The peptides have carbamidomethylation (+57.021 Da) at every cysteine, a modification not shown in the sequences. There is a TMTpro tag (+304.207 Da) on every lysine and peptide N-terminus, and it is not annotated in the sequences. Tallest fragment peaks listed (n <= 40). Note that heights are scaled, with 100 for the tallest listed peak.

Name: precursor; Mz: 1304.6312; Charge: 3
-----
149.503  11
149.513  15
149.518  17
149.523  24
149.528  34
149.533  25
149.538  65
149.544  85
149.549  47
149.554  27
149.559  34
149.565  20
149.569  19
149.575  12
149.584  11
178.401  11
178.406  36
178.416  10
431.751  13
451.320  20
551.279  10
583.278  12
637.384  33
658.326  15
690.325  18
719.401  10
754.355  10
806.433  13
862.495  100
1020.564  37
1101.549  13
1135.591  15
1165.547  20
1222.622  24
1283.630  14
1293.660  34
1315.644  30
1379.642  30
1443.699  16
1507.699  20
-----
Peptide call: REESPM(+15.99)DVDQPSPSAQDTQSIASDGTPQGEK
Reliability: 0.90
Other candidates: none
Mods: oxidation on M6; Elemental formula: C148[13C]14H261N41[15N]4O64S; Precursor mass error: +2.4 ppm; Intensity explained: 47%; Cleavages seen: 12 of 30; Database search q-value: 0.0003; From protein: E3 ubiquitin-protein ligase HUWE1 (HUWE1, Q7Z6Z7); Residues: 3805-3835; Organism: Homo sapiens; Neutral mass: 3910.872 Da; Order taken from the database: R1-E3, P5-D7, V8-D9, P11-I21, G25-T26, P27-Q28, G29-E30
What each peak is: 431.751: y5^2; 451.320: y1; 583.278: b7^2; 637.384: y3; 690.325: b9^2; 719.401: b3; 754.355: b10^2; 806.433: b4; 862.495: y5; 1020.564: y7; 1101.549: b7-CH4SO; 1135.591: y8; 1165.547: b7; 1222.622: y9; 1293.660: y10; 1315.644: b9-CH4SO; 1379.642: b9; 1443.699: b10-CH4SO; 1507.699: b10

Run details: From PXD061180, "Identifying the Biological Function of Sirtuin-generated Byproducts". Material from Homo sapiens was analysed. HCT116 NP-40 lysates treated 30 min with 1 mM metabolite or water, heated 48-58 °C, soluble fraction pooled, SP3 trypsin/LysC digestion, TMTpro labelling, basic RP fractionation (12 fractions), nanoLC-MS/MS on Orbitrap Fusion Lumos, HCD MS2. Conditions of this sample: strain: HCT116; material: cell lysate; extract: soluble fraction after 48-58 °C heat gradient; multiplexed treatments: water control, O-acetyl-ADP-ribose, ADP-ribose, nicotinamide, NAD, AMP (1 mM each). The peptides result from digestion with trypsin. Fragmentation was carried out by HCD, with Orbitrap Fusion Lumos as the instrument.